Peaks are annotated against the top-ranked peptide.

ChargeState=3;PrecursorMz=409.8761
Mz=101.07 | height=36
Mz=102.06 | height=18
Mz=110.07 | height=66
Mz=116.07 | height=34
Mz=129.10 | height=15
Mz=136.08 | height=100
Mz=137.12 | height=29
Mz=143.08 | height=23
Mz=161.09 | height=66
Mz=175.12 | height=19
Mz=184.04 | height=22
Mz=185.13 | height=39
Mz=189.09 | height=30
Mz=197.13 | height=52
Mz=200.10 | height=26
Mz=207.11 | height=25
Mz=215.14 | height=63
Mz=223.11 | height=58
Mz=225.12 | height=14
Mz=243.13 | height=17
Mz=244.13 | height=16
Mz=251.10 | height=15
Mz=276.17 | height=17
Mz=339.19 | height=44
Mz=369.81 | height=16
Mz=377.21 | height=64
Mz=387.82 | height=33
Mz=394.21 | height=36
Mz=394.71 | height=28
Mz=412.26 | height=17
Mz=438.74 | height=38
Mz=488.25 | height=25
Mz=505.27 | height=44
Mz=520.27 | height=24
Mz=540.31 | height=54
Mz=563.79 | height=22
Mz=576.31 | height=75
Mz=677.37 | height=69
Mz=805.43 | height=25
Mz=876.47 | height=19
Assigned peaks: 185.13 is y1 +R(+10) | 412.26 is y3 +QV | 540.31 is y4 +Q | 677.37 is y5 +H | 339.19 is y5++ | 805.43 is y6 +Q | 876.47 is y7 +A | 438.74 is y7++ | 520.27 is y8++ +Y | 563.79 is y9++ +S | 189.09 is b2 +TS | 394.71 is y6-NH3++ | 161.09 is a2 | 200.10 is internal-AQ | 223.11 is internal-SY-CO | 251.10 is internal-SY | 101.07 is imm. Q | 110.07 is imm. H | 136.08 is imm. Y
Peptide: TSYAQHQQVR(+10) [high, 99%]
Mods: a heavy SILAC label on R10 | Chemical formula: C45[13C]6H80N14[15N]4O17 | Share of listed intensity explained: 54% | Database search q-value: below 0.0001 | Neutral mass: 1226.606 Da

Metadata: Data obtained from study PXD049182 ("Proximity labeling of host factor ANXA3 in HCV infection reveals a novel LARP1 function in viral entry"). Sample details: organism: Homo sapiens; hepatitis C virus; strain: Huh7.5; material: cell lysate streptavidin pull-down; extract: biotinylated proteins, streptavidin enrichment, in-gel trypsin digest. enzyme=trypsin. Instrument = Q Exactive; fragmentation = HCD.